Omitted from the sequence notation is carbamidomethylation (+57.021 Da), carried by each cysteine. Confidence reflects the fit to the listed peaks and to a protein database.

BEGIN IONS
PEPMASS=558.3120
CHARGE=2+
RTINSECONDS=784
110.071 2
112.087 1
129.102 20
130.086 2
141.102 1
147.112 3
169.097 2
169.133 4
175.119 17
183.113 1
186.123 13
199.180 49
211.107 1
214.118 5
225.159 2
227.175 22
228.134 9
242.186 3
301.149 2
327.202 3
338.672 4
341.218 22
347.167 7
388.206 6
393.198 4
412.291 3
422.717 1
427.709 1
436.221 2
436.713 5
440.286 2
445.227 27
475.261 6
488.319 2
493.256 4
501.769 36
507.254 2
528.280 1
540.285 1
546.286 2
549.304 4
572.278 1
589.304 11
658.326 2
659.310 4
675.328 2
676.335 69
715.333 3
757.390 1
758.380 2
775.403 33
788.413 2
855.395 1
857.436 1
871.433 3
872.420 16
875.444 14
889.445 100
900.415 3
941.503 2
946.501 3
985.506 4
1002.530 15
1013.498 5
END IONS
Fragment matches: 175.119 is y1 +R, 347.167 is y3 +GD, 475.261 is y4 +K, 589.304 is y5 +N, 676.335 is y6 +S, 338.672 is y6++, 775.403 is y7 +V, 388.206 is y7++, 889.445 is y8 +N, 445.227 is y8++, 1002.530 is y9 +L, 501.769 is y9++, 227.175 is b2 +IL, 341.218 is b3 +N, 440.286 is b4 +V, 941.503 is b9, 572.278 is y5-NH3, 658.326 is y6-H2O, 659.310 is y6-NH3, 757.390 is y7-H2O, 758.380 is y7-NH3, 871.433 is y8-H2O, 872.420 is y8-NH3, 436.221 is y8-H2O++, 436.713 is y8-NH3++, 985.506 is y9-NH3, 493.256 is y9-NH3++, 199.180 is a2, 412.291 is a4, 549.304 is precursor-H2O++, 186.123 is internal KG, 214.118 is internal NV, 228.134 is internal LN, 301.149 is internal NVS, 327.202 is internal LNV, 112.087 is imm R-NH3
Potential peptides:
#1 ILNVSNKGDR, probability 99%
Calculated mass: 1114.6095 Da; Backbone bonds with an ion: 8 of 9; Order not fixed by the main ion series: G8-D9

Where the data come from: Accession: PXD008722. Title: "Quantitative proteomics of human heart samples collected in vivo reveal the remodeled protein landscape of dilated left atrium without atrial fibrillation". This sample is of Homo sapiens origin. Sample conditions: material: right atrium biopsy; clinical group: mitral valve regurgitation; fraction: 4. Enzyme: trypsin. Instrument and fragmentation method: Q Exactive, HCD.